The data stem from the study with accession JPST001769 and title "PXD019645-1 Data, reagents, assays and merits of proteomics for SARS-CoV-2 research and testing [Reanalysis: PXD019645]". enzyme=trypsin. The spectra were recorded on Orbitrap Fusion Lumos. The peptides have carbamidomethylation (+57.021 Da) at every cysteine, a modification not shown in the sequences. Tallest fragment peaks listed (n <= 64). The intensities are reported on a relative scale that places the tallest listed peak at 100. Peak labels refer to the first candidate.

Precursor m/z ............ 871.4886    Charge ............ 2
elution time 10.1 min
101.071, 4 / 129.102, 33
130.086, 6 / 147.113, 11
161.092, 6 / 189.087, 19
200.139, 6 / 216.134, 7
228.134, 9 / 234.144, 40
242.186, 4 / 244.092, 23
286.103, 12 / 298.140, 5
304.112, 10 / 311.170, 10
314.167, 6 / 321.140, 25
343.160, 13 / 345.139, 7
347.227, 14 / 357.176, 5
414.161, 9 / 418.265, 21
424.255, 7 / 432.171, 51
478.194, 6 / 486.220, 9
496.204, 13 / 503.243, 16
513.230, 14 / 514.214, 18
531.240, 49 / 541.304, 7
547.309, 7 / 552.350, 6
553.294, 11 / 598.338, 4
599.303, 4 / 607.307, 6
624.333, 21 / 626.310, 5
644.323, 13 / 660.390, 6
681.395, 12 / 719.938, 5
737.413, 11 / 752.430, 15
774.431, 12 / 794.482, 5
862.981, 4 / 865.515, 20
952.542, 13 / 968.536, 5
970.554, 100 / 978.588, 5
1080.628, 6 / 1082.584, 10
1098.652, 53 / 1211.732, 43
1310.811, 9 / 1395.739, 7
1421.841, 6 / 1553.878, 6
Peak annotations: y1 +K 147.113; y2 +S 234.144; y3 +L 347.227; y4 +A 418.265; y5 +E 547.309; y6 +L 660.390; y7 +N 774.431; y9 +PV 970.554; y10 +K 1098.652; y11 +I 1211.732; y12 +V 1310.811; y13++ +Q 719.938; y14 +D 1553.878; b2 +ST 189.087; b3 +D 304.112; b4 +Q 432.171; b5 +V 531.240; b6 +I 644.323; b9 +KPV 968.536; b10 +N 1082.584; b11++ +L 598.338; b13 +EA 1395.739; y1-H2O 129.102; y1-NH3 130.086; y2-H2O 216.134; y9-H2O 952.542; y10-H2O 1080.628; y13-NH3 1421.841; b3-H2O 286.103; b4-H2O 414.161; b5-H2O 513.230; b5-NH3 514.214; b6-H2O 626.310; a2 161.092; a5 503.243; precursor-NH3++ 862.981; int(QV-CO) 200.139; int(QV) 228.134; int(IK) 242.186; int(DQ) 244.092; int(PVN) 311.170; int(LEA) 314.167; int(DQV) 343.160; int(TDQ) 345.139; int(NLE) 357.176; int(PVNL) 424.255; int(PVNLE) 553.294; int(PVNLEA) 624.333; imm Q 101.071
Best hit: STDQVIKPVNLEALSK
Reliability: 0.99
Modified residues: none
Formula: C76H132N20O26
Explained intensity: 84%
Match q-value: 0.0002
Neutral mass: 1740.963 Da
Residues whose order the peaks leave open: S1-T2, P8-V9